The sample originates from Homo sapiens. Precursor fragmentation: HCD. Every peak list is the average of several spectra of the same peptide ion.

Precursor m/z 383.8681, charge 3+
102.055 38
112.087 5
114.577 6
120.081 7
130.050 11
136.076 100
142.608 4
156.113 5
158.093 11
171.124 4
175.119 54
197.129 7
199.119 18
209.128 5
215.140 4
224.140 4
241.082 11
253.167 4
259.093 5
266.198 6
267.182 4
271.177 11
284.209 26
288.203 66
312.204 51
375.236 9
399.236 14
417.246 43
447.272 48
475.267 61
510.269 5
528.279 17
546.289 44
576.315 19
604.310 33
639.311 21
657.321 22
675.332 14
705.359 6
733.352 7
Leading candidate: [Acetyl]-RLYEEEIR, almost certain
PTMs: acetylation on the N-terminus; Elemental formula: C50H80N14O17; Monoisotopic mass: 1148.5826 Da; Matched intensity: 88%
Peak assignments:
102.055 38 imm(E)
112.087 5 imm(R-NH3)
114.577 6 ?
120.081 7 ?
130.050 11 ?
136.076 100 imm(Y)
142.608 4 ?
156.113 5 ?
158.093 11 y1-NH3
171.124 4 a1
175.119 54 y1
197.129 7 ?
199.119 18 b1
209.128 5 y3++
215.140 4 ?
224.140 4 ?
241.082 11 int. EE-H2O
253.167 4 ?
259.093 5 int. EE
266.198 6 ?
267.182 4 ?
271.177 11 y2-NH3
284.209 26 a2
288.203 66 y2
312.204 51 b2
375.236 9 ?
399.236 14 y3-H2O
417.246 43 y3
447.272 48 a3
475.267 61 b3
510.269 5 ?
528.279 17 y4-H2O
546.289 44 y4
576.315 19 a4
604.310 33 b4
639.311 21 ?
657.321 22 y5-H2O
675.332 14 y5
705.359 6 a5
733.352 7 b5